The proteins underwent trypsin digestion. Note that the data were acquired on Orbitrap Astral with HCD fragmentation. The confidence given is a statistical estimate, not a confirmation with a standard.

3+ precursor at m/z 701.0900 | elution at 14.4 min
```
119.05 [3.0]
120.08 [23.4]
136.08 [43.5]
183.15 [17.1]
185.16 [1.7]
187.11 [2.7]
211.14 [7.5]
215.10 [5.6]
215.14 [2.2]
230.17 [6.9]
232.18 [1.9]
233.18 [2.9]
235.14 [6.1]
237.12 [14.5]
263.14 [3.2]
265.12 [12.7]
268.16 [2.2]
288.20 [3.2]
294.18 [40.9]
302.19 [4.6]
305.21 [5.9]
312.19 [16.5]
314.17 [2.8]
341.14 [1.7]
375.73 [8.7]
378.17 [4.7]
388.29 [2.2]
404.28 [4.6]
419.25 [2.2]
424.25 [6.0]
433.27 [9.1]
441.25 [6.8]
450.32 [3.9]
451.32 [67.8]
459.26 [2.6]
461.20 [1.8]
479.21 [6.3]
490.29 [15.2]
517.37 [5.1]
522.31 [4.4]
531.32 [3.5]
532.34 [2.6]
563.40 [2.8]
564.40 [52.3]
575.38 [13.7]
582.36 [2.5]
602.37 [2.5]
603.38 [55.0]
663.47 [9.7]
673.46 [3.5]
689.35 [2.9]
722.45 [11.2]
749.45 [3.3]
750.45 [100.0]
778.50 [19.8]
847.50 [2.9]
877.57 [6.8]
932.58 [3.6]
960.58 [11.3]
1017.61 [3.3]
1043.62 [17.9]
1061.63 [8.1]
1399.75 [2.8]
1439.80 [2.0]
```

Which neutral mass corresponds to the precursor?
2100.248 Da [(m/z − 1.00728) × 3].

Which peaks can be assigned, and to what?
imm(F) = 120.08, imm(Y) = 136.08, internal PI-CO = 183.15, internal VD-CO = 187.11, internal PI = 211.14, internal VD = 215.10, internal IT = 215.14, internal YV-CO = 235.14, internal TY-CO = 237.12, internal YV = 263.14, internal TY = 265.12, internal PIT-H2O = 294.18, intact tag = 305.21, internal PIT = 312.19, internal VDV = 314.17, internal YVD = 378.17, b1 = 433.27, y1 = 451.32, internal FPIT = 459.26, internal TYVD = 479.21, b2 = 490.29, y2 = 564.40, a3 = 575.38, b3 = 603.38, y3 = 663.47, internal PITYVD = 689.35, a4 = 722.45, b4 = 750.45, y4 = 778.50, b5 = 847.50, y5 = 877.57, a6 = 932.58, b6 = 960.58, b7-H2O = 1043.62, b7 = 1061.63

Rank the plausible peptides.
  (+304.21)-QGIFPITYVDVIK(+304.21) - confident, 99%

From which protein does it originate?
Sorbin and SH3 domain-containing protein 1 (SORBS1, Q9BX66), residues 915 to 927.

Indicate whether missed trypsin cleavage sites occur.
No missed sites.